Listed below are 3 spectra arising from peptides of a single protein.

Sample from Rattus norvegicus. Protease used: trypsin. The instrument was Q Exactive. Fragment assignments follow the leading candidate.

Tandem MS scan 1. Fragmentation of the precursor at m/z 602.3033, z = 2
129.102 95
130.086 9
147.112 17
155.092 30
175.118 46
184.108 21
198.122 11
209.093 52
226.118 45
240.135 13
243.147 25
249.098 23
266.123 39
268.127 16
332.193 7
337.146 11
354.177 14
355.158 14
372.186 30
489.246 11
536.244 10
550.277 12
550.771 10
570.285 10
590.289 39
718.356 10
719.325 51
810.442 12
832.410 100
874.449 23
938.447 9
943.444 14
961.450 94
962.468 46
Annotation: y1+ +R at 175.118 | y4+ +AQD at 489.246 | y5+ +T at 590.289 | y6+ +E at 719.325 | y7+ +L at 832.410 | y8+ +E at 961.450 | b2+ +NK at 243.147 | b3+ +E at 372.186 | y8-H2O+ at 943.444 | b2-NH3+ at 226.118 | b3-H2O+ at 354.177 | b3-NH3+ at 355.158
Call: NKELETAQDR
Reliability: 90%

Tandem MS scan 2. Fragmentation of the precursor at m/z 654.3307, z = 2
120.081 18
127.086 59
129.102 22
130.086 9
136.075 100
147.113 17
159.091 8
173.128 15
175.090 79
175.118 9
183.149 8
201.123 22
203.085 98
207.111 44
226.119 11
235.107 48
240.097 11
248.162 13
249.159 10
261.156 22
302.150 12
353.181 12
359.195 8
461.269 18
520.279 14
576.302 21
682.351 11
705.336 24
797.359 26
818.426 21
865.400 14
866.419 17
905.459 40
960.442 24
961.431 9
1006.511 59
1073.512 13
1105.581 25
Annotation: y1+ +K at 147.113 | y2+ +N at 261.156 | y4+ +SL at 461.269 | y5+ +D at 576.302 | y6+ +E at 705.336 | y6++ at 353.181 | y7+ +L at 818.426 | y8+ +S at 905.459 | y9+ +T at 1006.511 | y10+ +V at 1105.581 | b2+ +AM at 203.085 | b3+ +V at 302.150 | y1-H2O+ at 129.102 | y1-NH3+ at 130.086 | a2+ at 175.090 | VT-CO internal at 173.128 | VT internal at 201.123
Call: AMVTSLEDSLNK
Reliability: 99%

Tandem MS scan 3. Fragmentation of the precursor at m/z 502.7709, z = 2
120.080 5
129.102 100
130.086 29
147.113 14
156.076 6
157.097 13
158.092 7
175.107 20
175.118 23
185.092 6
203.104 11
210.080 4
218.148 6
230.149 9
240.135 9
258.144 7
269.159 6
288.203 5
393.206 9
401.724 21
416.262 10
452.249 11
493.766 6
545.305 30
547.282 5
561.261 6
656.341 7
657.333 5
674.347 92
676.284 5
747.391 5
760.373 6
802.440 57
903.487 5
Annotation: y1+ +R at 175.118 | y2+ +L at 288.203 | y3+ +Q at 416.262 | y4+ +E at 545.305 | y5+ +E at 674.347 | y6+ +K at 802.440 | y6++ at 401.724 | y7+ +T at 903.487 | y7++ at 452.249 | b2+ +TT at 203.104 | y1-NH3+ at 158.092 | y5-H2O+ at 656.341 | b2-H2O+ at 185.092 | a2+ at 175.107 | prec-H2O++ at 493.766 | TK internal at 230.149 | KE-H2O internal at 240.135 | KE internal at 258.144
Call: TTKEEQLR
Reliability: 99%

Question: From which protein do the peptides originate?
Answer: Nucleoprotein TPR (Tpr, F1MA98).